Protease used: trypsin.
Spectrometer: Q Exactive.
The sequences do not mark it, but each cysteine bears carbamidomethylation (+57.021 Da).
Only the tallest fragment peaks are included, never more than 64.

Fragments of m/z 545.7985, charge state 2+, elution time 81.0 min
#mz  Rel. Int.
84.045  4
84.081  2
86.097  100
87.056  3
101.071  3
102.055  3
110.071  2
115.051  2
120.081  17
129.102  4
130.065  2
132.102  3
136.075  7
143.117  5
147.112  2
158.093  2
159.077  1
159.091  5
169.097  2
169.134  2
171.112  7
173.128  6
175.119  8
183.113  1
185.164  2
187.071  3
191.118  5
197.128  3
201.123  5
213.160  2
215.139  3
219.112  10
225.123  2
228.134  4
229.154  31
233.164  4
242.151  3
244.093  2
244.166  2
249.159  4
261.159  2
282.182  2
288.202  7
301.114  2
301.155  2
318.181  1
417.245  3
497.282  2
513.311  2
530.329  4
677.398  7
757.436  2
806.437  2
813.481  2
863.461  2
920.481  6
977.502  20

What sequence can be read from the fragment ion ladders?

The precursor ion at m/z 545.7985 carries charge 2+, so its neutral mass is 1089.582 Da.

y ions read from the C-terminal end; the starting point is water plus a proton (19.018):
y1 175.119: +156.101 = R
y2 288.202: +113.083 = L/I
y3 417.245: +129.043 = E
y4 530.329: +113.084 = L/I
y5 677.398: +147.069 = F
y6 806.437: +129.039 = E
y7 863.461: +57.024 = G
y8 920.481: +57.020 = G
y9 977.502: +57.021 = G
Beyond the last y ion, up to the whole peptide (MH+): 113.09 = L/I

b ladder, starting at 1.007 for a proton, read from the N-terminus:
b2 171.112: +170.105 = possibly A + V, or G + L/I
b3 228.134: +57.022 = G

It matches IGGGEFIELR, which is 1089.582 Da by calculation. The masses do not tell L from I, so that choice is not read from the ladders.

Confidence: confident, 99%
Fragment annotation: 175.119 is y1; 288.202 is y2; 417.245 is y3; 530.329 is y4; 677.398 is y5; 806.437 is y6; 863.461 is y7; 920.481 is y8; 977.502 is y9; 171.112 is b2; 228.134 is b3; 158.093 is y1-NH3; 143.117 is a2; 87.056 is internal GG-CO; 115.051 is internal GG; 159.077 is internal GE-CO; 187.071 is internal GE; 233.164 is internal FI-CO; 244.093 is internal GGE; 261.159 is internal FI; 301.114 is internal GGGE; 84.045 is E-H2O immonium; 86.097 is L/I immonium; 102.055 is E immonium; 120.081 is F immonium